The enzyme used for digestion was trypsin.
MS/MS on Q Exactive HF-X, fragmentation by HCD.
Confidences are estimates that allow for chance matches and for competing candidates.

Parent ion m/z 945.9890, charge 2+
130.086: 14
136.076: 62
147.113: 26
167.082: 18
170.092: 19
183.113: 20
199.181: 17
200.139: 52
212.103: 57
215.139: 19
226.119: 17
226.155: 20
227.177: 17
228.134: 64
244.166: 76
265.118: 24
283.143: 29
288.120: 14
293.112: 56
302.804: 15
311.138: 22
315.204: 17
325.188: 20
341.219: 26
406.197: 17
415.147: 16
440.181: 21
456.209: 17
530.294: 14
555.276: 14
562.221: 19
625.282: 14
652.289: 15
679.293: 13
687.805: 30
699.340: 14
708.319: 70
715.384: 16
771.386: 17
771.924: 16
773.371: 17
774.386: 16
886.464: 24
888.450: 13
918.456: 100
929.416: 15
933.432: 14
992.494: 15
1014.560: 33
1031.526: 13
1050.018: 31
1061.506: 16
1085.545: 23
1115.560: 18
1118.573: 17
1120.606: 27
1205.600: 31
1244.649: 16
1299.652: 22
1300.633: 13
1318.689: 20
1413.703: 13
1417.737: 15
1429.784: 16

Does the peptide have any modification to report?
No reportable modification.

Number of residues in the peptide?
It contains 18 residues.

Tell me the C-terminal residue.
Lysine, K.

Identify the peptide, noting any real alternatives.
TGESVVLSSIPLPSDDFK, probability 0.99

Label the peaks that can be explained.
y1 +K: 147.113
y6: 708.319
y8 +PL: 918.456
y10 +SI: 1118.573
y11 +S: 1205.600
y12 +L: 1318.689
b3 +TGE: 288.120
y1-NH3: 130.086
y17-H2O++: 886.464
b5-H2O: 456.209
b6-H2O: 555.276
int PSDD: 415.147
int PLPSDD: 625.282

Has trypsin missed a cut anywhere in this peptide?
It has none.

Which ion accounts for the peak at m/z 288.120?
The ion b3 gives the peak at m/z 288.120; it corresponds to the first 3 residues (TGE), charge 1+.